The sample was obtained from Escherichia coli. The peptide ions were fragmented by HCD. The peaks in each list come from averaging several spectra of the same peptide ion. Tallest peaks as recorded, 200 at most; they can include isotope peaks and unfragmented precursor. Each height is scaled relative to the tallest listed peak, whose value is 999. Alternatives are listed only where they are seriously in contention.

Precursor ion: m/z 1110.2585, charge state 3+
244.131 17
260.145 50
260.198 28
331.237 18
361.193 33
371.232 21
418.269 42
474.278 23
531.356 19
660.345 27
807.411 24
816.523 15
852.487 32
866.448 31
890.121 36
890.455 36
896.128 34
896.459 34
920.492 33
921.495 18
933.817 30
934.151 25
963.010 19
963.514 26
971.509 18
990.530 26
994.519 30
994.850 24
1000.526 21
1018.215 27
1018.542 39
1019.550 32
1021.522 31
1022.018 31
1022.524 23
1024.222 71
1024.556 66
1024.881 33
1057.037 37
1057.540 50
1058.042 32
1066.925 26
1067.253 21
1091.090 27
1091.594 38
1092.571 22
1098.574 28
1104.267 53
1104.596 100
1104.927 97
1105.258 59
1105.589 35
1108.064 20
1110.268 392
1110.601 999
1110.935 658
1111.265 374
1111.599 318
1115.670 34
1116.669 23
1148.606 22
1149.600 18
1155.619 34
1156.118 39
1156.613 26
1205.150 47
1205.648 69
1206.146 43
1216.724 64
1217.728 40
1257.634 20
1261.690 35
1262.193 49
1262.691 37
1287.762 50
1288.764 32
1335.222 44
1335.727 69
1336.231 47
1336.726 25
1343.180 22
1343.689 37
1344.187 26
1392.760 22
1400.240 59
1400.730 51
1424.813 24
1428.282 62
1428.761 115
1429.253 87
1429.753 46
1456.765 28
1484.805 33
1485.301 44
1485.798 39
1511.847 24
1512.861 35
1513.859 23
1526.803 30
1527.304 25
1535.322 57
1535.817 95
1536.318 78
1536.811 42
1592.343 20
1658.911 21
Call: MKTLGEFIVEKQHEFSHATGELTALLSAIK [firm]
Modified residues: none; Elemental formula: C150H242N38O45S; Source protein: Fructose-1,6-bisphosphatase class 1 (fbp, P0A993); Species: Escherichia coli; Order taken from the database: M1-K2, G5-E6, K11-Q12, H13-E14, G20-L22, T23-A24, I29-K30
Assigned peaks:
b2	260.15
y2	260.20
y3	331.24
b3	361.19
y4	418.27
b4	474.28
y5	531.36
b6	660.35
b7	807.41
y8	816.52
b8	920.49
b8 iso1	921.50
y18^2	963.01
y18^2 iso1	963.51
b17^2	1021.52
b17^2 iso1	1022.02
b17^2 iso2	1022.52
b18^2	1057.04
b18^2 iso1	1057.54
b18^2 iso2	1058.04
y20^2	1091.09
y20^2 iso1	1091.59
precursor-18^3	1104.27
precursor-18^3 iso1	1104.60
precursor-18^3 iso2	1104.93
precursor-18^3 iso3	1105.26
precursor^3	1110.27
precursor^3 iso1	1110.60
precursor^3 iso2	1110.94
precursor^3 iso3	1111.27
y11	1115.67
y11 iso1	1116.67
b10	1148.61
b10 iso1	1149.60
y21^2	1155.62
y21^2 iso1	1156.12
y21^2 iso2	1156.61
y22^2	1205.15
y22^2 iso1	1205.65
y22^2 iso2	1206.15
y12	1216.72
y12 iso1	1217.73
y23^2	1261.69
y23^2 iso1	1262.19
y23^2 iso2	1262.69
y13	1287.76
y13 iso1	1288.76
y24^2	1335.22
y24^2 iso1	1335.73
y24^2 iso2	1336.23
y24^2 iso3	1336.73
b24^2	1343.18
b24^2 iso1	1343.69
b24^2 iso2	1344.19
y14	1424.81
y26^2	1428.28
y26^2 iso1	1428.76
y26^2 iso2	1429.25
y26^2 iso3	1429.75
y27^2	1484.81
y27^2 iso1	1485.30
y27^2 iso2	1485.80
y15	1511.85
y15 iso1	1512.86
y15 iso2	1513.86
b28-17^2	1526.80
b28-17^2 iso1	1527.30
b28^2	1535.32
b28^2 iso1	1535.82
b28^2 iso2	1536.32
b28^2 iso3	1536.81
y16	1658.91